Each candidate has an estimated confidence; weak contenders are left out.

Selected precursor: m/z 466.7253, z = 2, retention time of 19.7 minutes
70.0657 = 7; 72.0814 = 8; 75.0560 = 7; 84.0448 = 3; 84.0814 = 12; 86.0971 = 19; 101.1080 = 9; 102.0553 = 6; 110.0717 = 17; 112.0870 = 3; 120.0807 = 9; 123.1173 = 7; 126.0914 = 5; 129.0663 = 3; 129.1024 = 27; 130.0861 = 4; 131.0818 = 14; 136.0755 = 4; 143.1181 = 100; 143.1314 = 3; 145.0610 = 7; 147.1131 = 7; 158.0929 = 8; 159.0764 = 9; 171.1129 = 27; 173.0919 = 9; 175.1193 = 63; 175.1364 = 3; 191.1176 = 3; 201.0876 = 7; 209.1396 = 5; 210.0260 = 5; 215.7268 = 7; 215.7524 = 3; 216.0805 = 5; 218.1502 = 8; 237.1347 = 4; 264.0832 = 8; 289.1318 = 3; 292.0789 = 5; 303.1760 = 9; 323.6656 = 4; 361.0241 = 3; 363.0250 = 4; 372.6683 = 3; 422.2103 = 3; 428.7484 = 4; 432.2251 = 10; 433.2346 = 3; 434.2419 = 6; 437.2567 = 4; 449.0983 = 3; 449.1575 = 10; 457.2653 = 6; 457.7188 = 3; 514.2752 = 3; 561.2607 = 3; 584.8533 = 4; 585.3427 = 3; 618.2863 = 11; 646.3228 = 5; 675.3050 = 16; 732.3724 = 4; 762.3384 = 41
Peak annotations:
  175.1193 y1
  303.1760 y3
  432.2251 y4
  561.2607 y5
  618.2863 y6
  675.3050 y7
  762.3384 y8
  171.1129 b2
  158.0929 y1-NH3
  372.6683 y8-H2O²⁺
  143.1181 a2
  457.7188 parent-H2O²⁺
  129.0663 int. GA
  145.0610 int. SG
  84.0448 immonium E-H2O
  86.0971 immonium L/I
  102.0553 immonium E
  112.0870 immonium R-NH3
Call: GISGGEEGAR
Conf.: very high
Molecular formula: C36H61N13O16
Cleavages seen: 7 of 9
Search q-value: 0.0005
Organism: Ectocarpus siliculosus
Observed mass: 931.436 Da
Order not fixed by the main ion series: G1-I2, G8-A9

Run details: Organism of origin: Ectocarpus siliculosus. Sample conditions: strain: Ec32; material: histones from isolated nuclei; extract: acid-extracted histones, SDS-PAGE gel band, protease digest. The proteins had been digested by trypsin. Instrument and fragmentation method: Q Exactive HF-X, HCD.